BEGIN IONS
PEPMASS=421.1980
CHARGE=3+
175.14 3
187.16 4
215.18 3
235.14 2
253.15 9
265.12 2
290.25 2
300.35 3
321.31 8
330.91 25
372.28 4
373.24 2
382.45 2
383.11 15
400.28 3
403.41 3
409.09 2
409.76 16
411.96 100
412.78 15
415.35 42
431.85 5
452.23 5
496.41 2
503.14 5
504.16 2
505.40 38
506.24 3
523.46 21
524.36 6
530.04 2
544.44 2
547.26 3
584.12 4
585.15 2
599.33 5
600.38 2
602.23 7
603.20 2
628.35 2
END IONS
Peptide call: DHFSDIEKDR
Match probability: 0.99
Chemical formula: C53H80N16O20
Precursor error: -1.0 ppm
Explained intensity: 41%
Bond coverage: 6 of 9
Source protein: Uncharacterized protein (CGI_10004861, K1PX79)
Protein's organism: Magallana gigas
Neutral mass: 1260.572 Da
Residues whose order the peaks leave open: D1-H2, S4-D5, E7-K8
Peak assignments:
175.14: y1
253.15: b2
290.25: y2
330.91: y5 2+
372.28: a3
383.11: y9 3+ or b3-NH3
415.35: precursor-H2O 3+
431.85: y7 2+
505.40: y8 2+
547.26: y4
602.23: b5
603.20: b5 M+1

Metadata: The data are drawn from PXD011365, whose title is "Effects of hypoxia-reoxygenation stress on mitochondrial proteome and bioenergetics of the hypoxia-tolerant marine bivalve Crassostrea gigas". Taxon: Magallana gigas. Conditions of this sample: material: gill mitochondria; extract: phosphoprotein-enriched mitochondrial proteins. The sample was digested using trypsin. Fragment masses are of low resolution, good to about 0.5 m/z.